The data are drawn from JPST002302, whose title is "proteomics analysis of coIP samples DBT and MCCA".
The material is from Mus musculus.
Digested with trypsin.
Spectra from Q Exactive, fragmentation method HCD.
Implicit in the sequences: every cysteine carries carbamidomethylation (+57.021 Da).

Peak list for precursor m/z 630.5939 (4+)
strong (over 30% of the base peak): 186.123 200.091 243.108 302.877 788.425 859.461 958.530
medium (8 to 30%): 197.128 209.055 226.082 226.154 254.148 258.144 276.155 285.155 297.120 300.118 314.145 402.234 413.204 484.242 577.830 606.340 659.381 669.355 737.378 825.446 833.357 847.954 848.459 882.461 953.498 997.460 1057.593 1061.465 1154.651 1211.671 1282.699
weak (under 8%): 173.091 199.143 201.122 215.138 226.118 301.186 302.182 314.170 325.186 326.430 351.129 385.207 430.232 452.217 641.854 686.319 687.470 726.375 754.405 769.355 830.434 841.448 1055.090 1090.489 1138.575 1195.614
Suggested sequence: AVNQAGVGKPSDLAGPVVAETRPGTK
Probability: 90%
Runners-up: -
Elemental formula: C108H183N33O36 | Theoretical neutral mass: 2518.3503 Da | Matched intensity: 63% | From protein: Myomesin-1 (Myom1, Q62234) | Organism: Mus musculus
Assigned peaks: 186.12 int GK; 197.13 int PV; 199.14 int VV; 226.12 int AGP; 226.15 int KP; 243.11 int NQ; 254.15 int GPV; 285.16 b3; 300.12 int PSD; 314.15 int NQA; 325.19 int AGPV; 385.21 y4-NH3; 402.23 y4; 413.20 int PSDL; 430.23 y8(2+); 484.24 int PSDLA; 577.83 y11(2+); 606.34 y12(2+); 641.85 y13(2+); 659.38 y6; 788.43 y7; 841.45 y8-H2O; 847.95 y17(2+); 848.46 y17(2+) 13C; 859.46 y8; 958.53 y9; 1057.59 y10; 1154.65 y11; 1211.67 y12; 1282.70 y13